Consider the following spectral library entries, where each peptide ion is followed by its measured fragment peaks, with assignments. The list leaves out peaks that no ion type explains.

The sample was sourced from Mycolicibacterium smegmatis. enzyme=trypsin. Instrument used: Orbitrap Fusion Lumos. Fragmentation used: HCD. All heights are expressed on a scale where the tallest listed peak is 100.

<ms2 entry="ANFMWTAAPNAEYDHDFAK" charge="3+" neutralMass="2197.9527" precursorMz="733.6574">
<moz>158.09 159.09 169.06 173.09 186.09 212.10 244.13 270.12 288.13 333.15 341.16 359.17 412.18 419.17 430.21 464.19 480.24 548.24 617.30 653.79 689.30 724.82 775.35 775.85 859.88 868.39 895.39 933.91 934.41 1024.43 1095.47 1192.49 1209.51 1288.55 1306.56 1377.60 1448.64 1549.68</moz>
<relInt>3.17 19.90 16.77 7.67 73.34 12.41 8.77 8.69 24.91 76.56 21.85 10.60 4.59 5.32 9.98 5.80 7.07 3.62 19.41 100.00 34.62 14.42 17.75 21.90 11.13 17.21 18.30 3.52 5.05 9.52 13.39 1.84 12.45 6.34 71.19 10.99 7.85 3.72</relInt>
<ion>"a2" "imm. W" "b2-NH3" "TA internal" "b2" "PN internal" "TAA internal" "WT-H2O internal" "WT internal" "b3" "WTA-H2O internal" "WTA internal" "PNAE internal" "MWT internal" "WTAA internal" "b4" "y4" "y9²⁺" "y5" "y11²⁺" "y12²⁺" "y13²⁺" "y14²⁺" "y14²⁺ 13C" "y15-NH3²⁺" "y15²⁺" "y7" "y16²⁺" "y16²⁺ 13C" "y8" "y9" "y10-NH3" "y10" "y11-H2O" "y11" "y12" "y13" "y14"</ion>
</ms2>
Match confidence: 99%

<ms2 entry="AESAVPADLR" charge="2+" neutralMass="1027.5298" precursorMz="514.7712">
<moz>173.09 201.09 258.14 270.11 286.16 288.12 288.20 341.14 359.15 430.23 440.21 458.22 571.32 670.38 741.42 828.45</moz>
<relInt>24.72 24.88 5.16 13.05 9.90 7.98 40.01 18.23 12.15 5.08 4.28 2.96 100.00 15.56 8.82 27.12</relInt>
<ion>"a2" "b2" "SAV internal" "b3-H2O" "y5²⁺" "b3" "y2" "b4-H2O" "b4" "a5" "b5-H2O" "b5" "y5" "y6" "y7" "y8"</ion>
</ms2>
Match confidence: 99%

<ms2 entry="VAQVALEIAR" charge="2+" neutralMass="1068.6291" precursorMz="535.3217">
<moz>171.11 299.17 377.73 441.26 488.28 601.36 672.40 771.47</moz>
<relInt>43.88 69.06 37.65 52.23 56.20 71.53 100.00 62.57</relInt>
<ion>"b2" "b3" "y7-NH3²⁺" "y8-H2O²⁺" "y4" "y5" "y6" "y7"</ion>
</ms2>
Match confidence: 99%

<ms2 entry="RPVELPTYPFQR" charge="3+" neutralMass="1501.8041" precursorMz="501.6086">
<moz>136.07 175.12 274.15 450.24 482.27 547.30 595.35 710.36 775.44 793.45 811.41 890.45</moz>
<relInt>37.13 13.46 29.58 14.09 26.87 100.00 47.14 11.47 14.80 17.33 8.07 6.95</relInt>
<ion>"imm. Y" "y1" "y4²⁺" "y3" "b4" "y4" "b5" "y5" "b7-H2O" "b7" "y6" "y7-H2O"</ion>
</ms2>
Match confidence: 99%